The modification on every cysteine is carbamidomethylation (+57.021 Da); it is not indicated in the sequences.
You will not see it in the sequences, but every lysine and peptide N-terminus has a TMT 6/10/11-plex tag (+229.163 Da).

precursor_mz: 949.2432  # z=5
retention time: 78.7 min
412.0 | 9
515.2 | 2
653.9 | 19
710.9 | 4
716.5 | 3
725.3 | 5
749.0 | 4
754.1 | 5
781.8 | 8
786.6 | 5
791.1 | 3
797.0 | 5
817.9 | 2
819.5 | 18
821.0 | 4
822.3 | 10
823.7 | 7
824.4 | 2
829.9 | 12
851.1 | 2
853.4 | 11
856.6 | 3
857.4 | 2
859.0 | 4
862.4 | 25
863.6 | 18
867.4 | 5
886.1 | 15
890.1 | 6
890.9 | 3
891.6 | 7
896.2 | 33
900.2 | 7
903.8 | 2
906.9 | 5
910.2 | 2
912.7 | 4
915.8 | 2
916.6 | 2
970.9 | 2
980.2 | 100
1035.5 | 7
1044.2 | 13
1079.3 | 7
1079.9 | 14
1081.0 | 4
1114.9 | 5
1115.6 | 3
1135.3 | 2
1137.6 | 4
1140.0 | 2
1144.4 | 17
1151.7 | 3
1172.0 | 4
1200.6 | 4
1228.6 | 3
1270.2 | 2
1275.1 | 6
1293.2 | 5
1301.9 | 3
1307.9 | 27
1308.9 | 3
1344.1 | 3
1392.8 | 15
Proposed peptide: SKKS(ph)AS(ph)S(ph)ES(ph)EAENLEAQPQSTVRPEEIPPIPENR
Reliability: speculative, 20%
Other possibilities: S(ph)KKS(ph)AS(ph)S(ph)ESEAENLEAQPQSTVRPEEIPPIPENR (speculative, 15%); S(ph)KKS(ph)AS(ph)SES(ph)EAENLEAQPQSTVRPEEIPPIPENR (speculative, 15%); S(ph)KKSAS(ph)S(ph)ES(ph)EAENLEAQPQSTVRPEEIPPIPENR (speculative, 15%)
The site of the modification is ambiguous.
Neutral mass: 4741.180 Da
Peak labels, taking the likeliest candidate: y7++ at 412.0, y4 at 515.2, y17+++ at 653.9, y6 at 725.3, b8-H3PO4++ at 817.9, y7 at 822.3, b17-H3PO4+++ at 896.2, y17++ at 980.2, y18++ at 1044.2, y19++ at 1079.9, y20++ at 1144.4, y21++ at 1200.6, b27+++ at 1307.9, b17++ at 1392.8

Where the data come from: The origin of the sample is Homo sapiens. The sample: strain: HEK293T; material: cells; extract: phosphopeptide enrichment (Fe-NTA); fraction: 4. Proteins were proteolysed with trypsin. Run on Orbitrap Fusion Lumos, fragmented with CID. Fragment tolerance: 0.5 m/z.